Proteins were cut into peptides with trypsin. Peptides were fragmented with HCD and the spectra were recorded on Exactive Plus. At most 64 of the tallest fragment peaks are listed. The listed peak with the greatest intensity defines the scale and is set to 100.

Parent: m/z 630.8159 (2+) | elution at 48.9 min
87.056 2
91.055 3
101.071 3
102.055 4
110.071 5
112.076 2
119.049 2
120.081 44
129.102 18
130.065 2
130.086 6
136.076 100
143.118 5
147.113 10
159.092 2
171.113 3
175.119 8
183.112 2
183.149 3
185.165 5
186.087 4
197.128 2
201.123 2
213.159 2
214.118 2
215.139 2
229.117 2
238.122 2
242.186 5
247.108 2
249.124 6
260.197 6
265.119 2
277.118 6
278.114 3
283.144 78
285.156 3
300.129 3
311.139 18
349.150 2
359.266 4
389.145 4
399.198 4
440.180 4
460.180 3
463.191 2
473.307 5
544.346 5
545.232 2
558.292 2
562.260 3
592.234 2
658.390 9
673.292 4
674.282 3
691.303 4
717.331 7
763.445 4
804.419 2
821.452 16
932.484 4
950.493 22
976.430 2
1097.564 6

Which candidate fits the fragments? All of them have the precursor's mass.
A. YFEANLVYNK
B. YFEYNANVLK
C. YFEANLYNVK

Chosen: B (YFEYNANVLK). Series b and y, matched ions: 6 for A, 11 for B and 6 for C.

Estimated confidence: very high, 99%
What each peak is:
147.11,y1
260.20,y2
359.27,y3
473.31,y4
544.35,y5
658.39,y6
821.45,y7
950.49,y8
1097.56,y9
311.14,b2
440.18,b3
129.10,y1-H2O
130.09,y1-NH3
242.19,y2-H2O
804.42,y7-NH3
932.48,y8-H2O
283.14,a2
185.17,VL-CO internal
186.09,NA internal
213.16,VL internal
214.12,NV internal
249.12,FE-CO internal
277.12,FE internal
278.11,YN internal
285.16,ANV internal
300.13,NAN internal
349.15,YNA internal
399.20,NANV internal
463.19,YNAN internal
87.06,imm. N
102.06,imm. E
120.08,imm. F
136.08,imm. Y